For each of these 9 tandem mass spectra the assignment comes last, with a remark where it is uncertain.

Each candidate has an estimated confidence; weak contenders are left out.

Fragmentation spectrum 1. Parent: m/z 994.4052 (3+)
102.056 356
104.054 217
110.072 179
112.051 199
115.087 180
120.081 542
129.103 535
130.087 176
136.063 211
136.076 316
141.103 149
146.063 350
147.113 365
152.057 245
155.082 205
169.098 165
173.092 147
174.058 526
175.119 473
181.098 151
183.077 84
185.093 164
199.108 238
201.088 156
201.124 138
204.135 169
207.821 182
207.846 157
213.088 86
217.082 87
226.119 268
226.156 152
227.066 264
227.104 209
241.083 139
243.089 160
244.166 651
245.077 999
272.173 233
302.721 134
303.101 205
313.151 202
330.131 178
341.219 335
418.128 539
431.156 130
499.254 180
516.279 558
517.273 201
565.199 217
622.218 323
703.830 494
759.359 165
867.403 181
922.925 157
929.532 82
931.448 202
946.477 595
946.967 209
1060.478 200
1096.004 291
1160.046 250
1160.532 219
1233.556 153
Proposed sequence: (+42.01)-MEDFGAAEEQAQQPNNAHDETRQS(+79.97)R 50%; alternatively (+42.01)-MEDFGAAEEQAQQPNNAHDET(+79.97)RQSR 35%
Protein match: Zn(2)-C6 fungal-type domain-containing protein (NCU04359, V5IQB6) | Observed mass: 2980.194 Da
Assigned peaks for the first candidate:
Imm-F	120.081
b3	418.128
b1	174.058
y12-H3PO4++	703.830
y1	175.119
Imm-E	102.056
a1	146.063
b5	622.218
y19-H3PO4++	1096.004
Imm-M	104.054
b4	565.199
b2	303.101
y18-H3PO4++	1060.478
y15-H3PO4++	867.403
Imm-H	110.072
AEE internal	330.131
y22-H3PO4++	1233.556

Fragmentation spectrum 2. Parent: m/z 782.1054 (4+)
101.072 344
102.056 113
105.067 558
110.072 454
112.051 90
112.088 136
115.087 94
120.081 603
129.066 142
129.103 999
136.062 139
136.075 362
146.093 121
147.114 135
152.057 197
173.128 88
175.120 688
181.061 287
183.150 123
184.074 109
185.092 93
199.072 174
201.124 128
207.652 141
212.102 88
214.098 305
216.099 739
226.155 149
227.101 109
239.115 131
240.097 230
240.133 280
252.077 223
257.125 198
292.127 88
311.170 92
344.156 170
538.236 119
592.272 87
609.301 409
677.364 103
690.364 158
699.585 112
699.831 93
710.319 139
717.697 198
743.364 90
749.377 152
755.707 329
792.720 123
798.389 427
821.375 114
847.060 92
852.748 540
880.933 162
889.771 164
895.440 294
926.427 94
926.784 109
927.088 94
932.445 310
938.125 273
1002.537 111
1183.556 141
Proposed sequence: SQQQYQNSFRPPS(+79.97)ASRPGAHPDSAFER 60%; alternatively SQQQYQNSFRPPSAS(+79.97)RPGAHPDSAFER 10%; alternatively SQQQY(+79.97)QNSFRPPSASRPGAHPDSAFER 10%; alternatively SQQQYQNS(+79.97)FRPPSASRPGAHPDSAFER 5%
Protein match: glucan endo-1,3-beta-D-glucosidase (NCU07347, V5IRN7) | Observed mass: 3124.392 Da
Assigned peaks for the first candidate:
b2	216.099
y1	175.120
Imm-F	120.081
Imm-H	110.072
y5	609.301
Imm-Y	136.075
Imm-Q	101.072
b2-NH3	199.072
b3	344.156
y17-H3PO4++	880.933
y14++	749.377
y11	1183.556
Imm-R-NH3	112.088
y7	821.375
Imm-E	102.056
y11++	592.272

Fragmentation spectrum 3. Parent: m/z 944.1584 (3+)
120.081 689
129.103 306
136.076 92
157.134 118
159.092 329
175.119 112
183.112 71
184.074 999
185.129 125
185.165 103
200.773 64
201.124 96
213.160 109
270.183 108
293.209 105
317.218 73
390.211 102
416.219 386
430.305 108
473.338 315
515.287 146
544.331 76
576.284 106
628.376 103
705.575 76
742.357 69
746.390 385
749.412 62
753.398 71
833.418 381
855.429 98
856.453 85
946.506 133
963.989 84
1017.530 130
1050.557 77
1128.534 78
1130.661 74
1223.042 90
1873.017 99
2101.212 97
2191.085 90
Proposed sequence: AIAEDELLASSVVDGMVLALSGLWGGTR 90%
Modified residues: none | Protein match: Uncharacterized protein (NCU06915, Q7S3D8) | Observed mass: 2829.453 Da
Assigned peaks:
y7	746.390
y8	833.418
Imm-W	159.092
y9	946.506
y10	1017.530
b2	185.129
a2	157.134
y1	175.119
y5	576.284
y4	390.211
b8	855.429
b7	742.357

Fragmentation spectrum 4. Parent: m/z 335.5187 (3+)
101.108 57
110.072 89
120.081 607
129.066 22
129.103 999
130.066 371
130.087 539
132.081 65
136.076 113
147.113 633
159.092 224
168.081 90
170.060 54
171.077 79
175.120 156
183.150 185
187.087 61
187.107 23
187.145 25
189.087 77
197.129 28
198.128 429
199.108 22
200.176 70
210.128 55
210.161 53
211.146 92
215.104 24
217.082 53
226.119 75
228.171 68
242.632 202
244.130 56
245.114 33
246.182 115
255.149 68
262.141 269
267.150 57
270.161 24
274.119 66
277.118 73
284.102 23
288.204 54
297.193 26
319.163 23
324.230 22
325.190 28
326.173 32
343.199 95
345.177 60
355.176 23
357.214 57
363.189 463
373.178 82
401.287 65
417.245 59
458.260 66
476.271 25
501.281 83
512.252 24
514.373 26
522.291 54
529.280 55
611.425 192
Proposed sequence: KVDWLTDK 99%
Modified residues: none | Observed mass: 1003.534 Da
Assigned peaks:
y1-H2O	129.103
y1	147.113
y1-NH3	130.087
y3	363.189
y2	262.141
Imm-W	159.092
b3	343.199
b2-NH3	211.146
a4	501.281
a2	200.176
b2	228.171
y4-H2O	458.260
y3-H2O	345.177
a1	101.108
y2-H2O	244.130
b4	529.280
b2-H2O	210.161
y2-NH3	245.114
b3-NH3	326.173
b3-H2O	325.190
y4	476.271
b4-NH3	512.252

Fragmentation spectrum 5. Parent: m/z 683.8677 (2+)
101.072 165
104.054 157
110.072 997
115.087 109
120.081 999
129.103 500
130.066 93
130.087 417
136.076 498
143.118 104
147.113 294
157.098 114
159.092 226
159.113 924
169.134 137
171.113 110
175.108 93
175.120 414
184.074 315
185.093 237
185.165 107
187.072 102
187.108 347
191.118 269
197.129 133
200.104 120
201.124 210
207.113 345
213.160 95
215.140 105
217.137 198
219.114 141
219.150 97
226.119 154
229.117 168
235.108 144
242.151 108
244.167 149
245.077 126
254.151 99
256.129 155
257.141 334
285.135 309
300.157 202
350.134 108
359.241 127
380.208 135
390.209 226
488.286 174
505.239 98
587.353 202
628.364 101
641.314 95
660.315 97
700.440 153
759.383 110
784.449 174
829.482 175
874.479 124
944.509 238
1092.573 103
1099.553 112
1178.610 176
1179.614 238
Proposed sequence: HFLDFVAQYVK 90%
Modified residues: none | Protein match: Dynein heavy chain, cytoplasmic (ro-1, P45443) | Observed mass: 1365.721 Da
Assigned peaks:
Imm-F	120.081
Imm-H	110.072
y1-H2O	129.103
Imm-Y	136.076
y1-NH3	130.087
a2	257.141
b2	285.135
y1	147.113
Imm-Q	101.072
b3-H2O	380.208
b6	759.383
b5	660.315

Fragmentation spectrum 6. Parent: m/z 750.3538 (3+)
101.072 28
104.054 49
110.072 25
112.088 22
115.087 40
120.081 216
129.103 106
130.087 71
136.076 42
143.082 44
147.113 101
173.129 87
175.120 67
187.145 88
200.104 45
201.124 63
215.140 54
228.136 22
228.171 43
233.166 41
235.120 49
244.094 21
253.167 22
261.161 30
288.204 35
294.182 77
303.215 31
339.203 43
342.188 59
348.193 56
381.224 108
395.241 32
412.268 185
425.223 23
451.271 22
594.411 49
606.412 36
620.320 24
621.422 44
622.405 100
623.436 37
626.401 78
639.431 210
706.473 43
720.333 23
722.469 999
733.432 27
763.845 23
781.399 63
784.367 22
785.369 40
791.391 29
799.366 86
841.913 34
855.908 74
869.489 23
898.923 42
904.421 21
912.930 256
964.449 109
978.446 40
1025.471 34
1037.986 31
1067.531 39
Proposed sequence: AGGRPGLGDEDREESALNMFK 90%
Modified residues: none | Protein match: Actin-related protein 2/3 complex subunit (NCU02781, Q7SE13) | Observed mass: 2248.040 Da
Assigned peaks:
b18++	912.930
Imm-F	120.081
y1-H2O	129.103
y1	147.113
b16++	799.366
y2	294.182
b17++	855.908
y1-NH3	130.087
b9	781.399
b4	342.188
Imm-M	104.054
b19++	978.446
b11	1025.471
a2	101.072
b14++	720.333
y3	425.223
b15++	763.845
GLG internal	228.136
Imm-R-NH3	112.088
b18-NH3++	904.421

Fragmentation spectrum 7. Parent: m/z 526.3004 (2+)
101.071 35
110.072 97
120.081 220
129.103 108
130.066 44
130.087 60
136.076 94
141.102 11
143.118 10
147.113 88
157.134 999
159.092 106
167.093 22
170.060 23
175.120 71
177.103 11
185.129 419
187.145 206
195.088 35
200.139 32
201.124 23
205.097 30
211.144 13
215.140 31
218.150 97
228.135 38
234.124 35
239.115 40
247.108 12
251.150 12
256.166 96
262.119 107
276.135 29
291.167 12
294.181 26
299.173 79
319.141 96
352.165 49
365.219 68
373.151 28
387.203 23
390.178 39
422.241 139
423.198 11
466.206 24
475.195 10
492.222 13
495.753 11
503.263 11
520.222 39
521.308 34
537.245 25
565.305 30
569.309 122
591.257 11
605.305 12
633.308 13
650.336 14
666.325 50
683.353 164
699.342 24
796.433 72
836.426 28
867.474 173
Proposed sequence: AIAINFGFAK 99%
Modified residues: none | Protein match: glutamine--tRNA ligase (NCU07926, Q7S9Z2) | Observed mass: 1050.586 Da
Assigned peaks:
a2	157.134
b2	185.129
Imm-F	120.081
y8	867.474
y6	683.353
y4	422.241
y5	569.309
y1-H2O	129.103
NF internal	262.119
y2	218.150
b3	256.166
NFG internal	319.141
y1	147.113
AIN internal	299.173
y7	796.433
y3	365.219
y1-NH3	130.087
y6-NH3	666.325
FGF internal	352.165
IN internal	228.135
NF-CO internal	234.124
y2-H2O	200.139
FG internal	205.097
GFA internal	276.135
NFGF internal	466.206
y2-NH3	201.124
FG-CO internal	177.103

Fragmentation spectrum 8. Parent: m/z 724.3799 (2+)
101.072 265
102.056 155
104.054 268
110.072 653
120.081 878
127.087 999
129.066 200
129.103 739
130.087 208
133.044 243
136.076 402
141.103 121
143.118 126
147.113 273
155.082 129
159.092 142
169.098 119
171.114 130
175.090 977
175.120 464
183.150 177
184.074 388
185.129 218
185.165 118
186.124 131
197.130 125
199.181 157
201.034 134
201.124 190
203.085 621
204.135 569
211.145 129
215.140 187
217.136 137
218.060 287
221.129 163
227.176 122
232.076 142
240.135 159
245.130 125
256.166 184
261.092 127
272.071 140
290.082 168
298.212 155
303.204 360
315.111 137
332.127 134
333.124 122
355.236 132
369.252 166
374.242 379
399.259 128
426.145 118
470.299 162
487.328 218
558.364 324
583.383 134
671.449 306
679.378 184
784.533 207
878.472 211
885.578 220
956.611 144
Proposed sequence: AMEC(+57.02)ATLIALAVGK 90%
Modified residues: carbamidomethylation on C4 | Protein match: Importin subunit beta-3 (NCU02357, Q7S4W9) | Observed mass: 1446.745 Da
Assigned peaks:
a2	175.090
y1-H2O	129.103
b2	203.085
y2	204.135
y4	374.242
y3	303.204
y6	558.364
y7	671.449
y1	147.113
Imm-M	104.054
Imm-C(cam)	133.044
y9	885.578
y5	487.328
y1-NH3	130.087
y8	784.533
ALA internal	256.166
IALA internal	369.252
y5-NH3	470.299
LIA internal	298.212
Imm-E	102.056
y10	956.611
C(+57.02)AT-H2O internal	315.111
b3	332.127
ALAV internal	355.236
y2-H2O	186.124
ATLI internal	399.259
C(+57.02)AT internal	333.124

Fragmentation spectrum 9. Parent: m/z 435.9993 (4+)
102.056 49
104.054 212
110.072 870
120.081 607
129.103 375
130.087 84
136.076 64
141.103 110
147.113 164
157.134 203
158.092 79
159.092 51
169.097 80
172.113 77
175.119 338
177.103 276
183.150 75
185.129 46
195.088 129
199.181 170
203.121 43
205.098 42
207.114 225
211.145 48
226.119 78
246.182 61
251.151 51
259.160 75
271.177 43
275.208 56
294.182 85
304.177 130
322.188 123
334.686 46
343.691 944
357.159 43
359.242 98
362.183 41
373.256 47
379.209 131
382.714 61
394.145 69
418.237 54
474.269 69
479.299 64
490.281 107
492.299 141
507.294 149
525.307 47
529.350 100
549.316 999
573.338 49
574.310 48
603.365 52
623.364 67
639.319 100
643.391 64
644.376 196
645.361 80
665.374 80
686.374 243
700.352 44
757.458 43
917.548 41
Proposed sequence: EGKPIMPAGMVELIKK 90%
Modified residues: none | Protein match: DUF431 domain-containing protein (NCU04317, Q1K721) | Observed mass: 1739.968 Da
Assigned peaks:
y1-H2O	129.103
Imm-M	104.054
y1	147.113
b5-H2O	507.294
b6-NH3	639.319
y1-NH3	130.087
y2	275.208
a1	102.056
b5	525.307
y8	917.548

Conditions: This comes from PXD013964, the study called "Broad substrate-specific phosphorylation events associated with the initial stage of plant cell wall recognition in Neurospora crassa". Species: Neurospora crassa. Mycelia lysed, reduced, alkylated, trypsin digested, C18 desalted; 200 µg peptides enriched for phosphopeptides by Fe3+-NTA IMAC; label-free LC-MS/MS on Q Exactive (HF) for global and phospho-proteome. Digestion: trypsin.